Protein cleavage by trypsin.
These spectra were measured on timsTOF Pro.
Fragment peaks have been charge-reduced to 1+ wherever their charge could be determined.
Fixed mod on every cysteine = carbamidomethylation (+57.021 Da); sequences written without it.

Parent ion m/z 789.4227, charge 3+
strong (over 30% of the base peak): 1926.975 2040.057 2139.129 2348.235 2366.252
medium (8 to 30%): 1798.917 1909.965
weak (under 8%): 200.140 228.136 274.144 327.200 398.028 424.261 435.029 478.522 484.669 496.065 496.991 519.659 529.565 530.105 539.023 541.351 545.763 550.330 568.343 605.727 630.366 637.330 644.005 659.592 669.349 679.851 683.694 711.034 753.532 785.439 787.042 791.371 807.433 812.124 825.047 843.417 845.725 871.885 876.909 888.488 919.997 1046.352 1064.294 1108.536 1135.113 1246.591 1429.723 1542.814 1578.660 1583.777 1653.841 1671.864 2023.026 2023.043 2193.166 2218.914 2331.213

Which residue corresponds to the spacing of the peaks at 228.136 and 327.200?
gap=99.064; residue=valine (V); residue mass=99.068

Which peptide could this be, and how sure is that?
QVVIQQQIAIHHQQQFQHR, 99%

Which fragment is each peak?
{"a2": 200.140, "b2": 228.136, "b3": 327.200, "b5-H2O": 550.330, "b5": 568.343, "y10++": 679.851, "b7-NH3": 807.433, "y6": 843.417, "y8": 1108.536, "y11": 1429.723, "y12": 1542.814, "y13-NH3": 1653.841, "y14": 1798.917, "y15-NH3": 1909.965, "y15": 1926.975, "y16-NH3": 2023.043, "y16": 2040.057, "y17": 2139.129, "p": 2366.252}